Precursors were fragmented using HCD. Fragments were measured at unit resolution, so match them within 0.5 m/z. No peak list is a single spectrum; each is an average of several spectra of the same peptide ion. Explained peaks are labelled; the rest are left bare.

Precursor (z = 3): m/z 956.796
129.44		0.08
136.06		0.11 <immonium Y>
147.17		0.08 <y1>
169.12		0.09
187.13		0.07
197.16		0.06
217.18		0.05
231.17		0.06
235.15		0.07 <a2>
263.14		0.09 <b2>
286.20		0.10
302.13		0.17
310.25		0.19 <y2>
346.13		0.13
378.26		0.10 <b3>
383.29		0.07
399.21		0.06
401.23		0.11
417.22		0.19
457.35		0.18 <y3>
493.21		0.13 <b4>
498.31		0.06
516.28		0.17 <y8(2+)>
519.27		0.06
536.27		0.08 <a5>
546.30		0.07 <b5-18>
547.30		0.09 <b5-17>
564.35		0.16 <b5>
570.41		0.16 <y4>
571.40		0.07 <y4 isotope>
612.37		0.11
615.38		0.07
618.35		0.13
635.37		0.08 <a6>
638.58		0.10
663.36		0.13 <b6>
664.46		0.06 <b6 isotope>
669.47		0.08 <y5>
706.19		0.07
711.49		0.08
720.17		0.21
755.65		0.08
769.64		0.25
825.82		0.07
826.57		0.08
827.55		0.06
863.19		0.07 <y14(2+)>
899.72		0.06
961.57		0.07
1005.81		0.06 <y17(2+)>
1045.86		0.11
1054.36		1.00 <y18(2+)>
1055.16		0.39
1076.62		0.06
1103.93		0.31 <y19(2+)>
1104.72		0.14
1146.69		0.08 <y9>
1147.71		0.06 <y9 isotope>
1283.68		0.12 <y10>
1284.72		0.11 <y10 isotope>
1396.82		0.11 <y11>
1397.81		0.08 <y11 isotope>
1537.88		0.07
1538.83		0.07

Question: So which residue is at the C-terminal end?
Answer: Lysine (K)

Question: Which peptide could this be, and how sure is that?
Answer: FDDDAVVPVGENDVLHDQAYVLFYK (prob. 99%)

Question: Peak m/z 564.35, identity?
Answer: Identity of m/z 564.35: b5 - the first 5 residues (FDDDA), charge 1+.

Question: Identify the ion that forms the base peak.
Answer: The ion observed at m/z 1054.36 is y18(2+). It represents the last 18 residues (PVGENDVLHDQAYVLFYK), charge 2+.